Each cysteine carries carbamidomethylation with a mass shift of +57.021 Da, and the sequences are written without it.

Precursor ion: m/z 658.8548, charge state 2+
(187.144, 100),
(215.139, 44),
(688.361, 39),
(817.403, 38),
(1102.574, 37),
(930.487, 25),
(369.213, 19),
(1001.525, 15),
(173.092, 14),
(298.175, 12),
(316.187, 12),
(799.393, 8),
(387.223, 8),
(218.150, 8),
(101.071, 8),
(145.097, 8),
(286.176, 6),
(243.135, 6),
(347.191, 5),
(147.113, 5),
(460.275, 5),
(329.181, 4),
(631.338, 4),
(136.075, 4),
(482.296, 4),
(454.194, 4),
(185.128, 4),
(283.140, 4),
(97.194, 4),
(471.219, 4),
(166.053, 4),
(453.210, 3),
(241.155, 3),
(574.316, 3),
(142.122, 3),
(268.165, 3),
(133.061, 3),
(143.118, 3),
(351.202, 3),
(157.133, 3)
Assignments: {"y1": 147.113, "y2": 218.150, "y3": 347.191, "y4": 460.275, "y5": 574.316, "y6": 631.338, "y7": 688.361, "y8": 817.403, "y9": 930.487, "y10": 1001.525, "y11": 1102.574, "b2": 215.139, "b3": 316.187, "b4": 387.223, "y3-H2O": 329.181, "y8-H2O": 799.393, "b3-H2O": 298.175, "b4-H2O": 369.213, "b5-H2O": 482.296, "a2": 187.144, "internal TA-CO": 145.097, "internal AL-CO": 157.133, "internal TA": 173.092, "internal AL": 185.128, "internal LE": 243.135, "internal ITA-H2O": 268.165, "internal ITA": 286.176}
Top candidate: TITALEGGNLEAK (prob. 0.99)
Modified residues: none
Precursor error: -2.5 ppm
Matched intensity: 90%
Bond coverage: 11 of 12
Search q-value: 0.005
Protein match: Lipocalin 1 (LCN1, G3TP48)
Location: 55-67
Cleavage: one end was not made by the enzyme

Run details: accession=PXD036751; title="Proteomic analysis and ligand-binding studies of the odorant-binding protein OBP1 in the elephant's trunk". Source organism: Loxodonta africana. The peptides result from digestion with trypsin. The fragmentation method was HCD, and the measurements were made on Q Exactive Plus.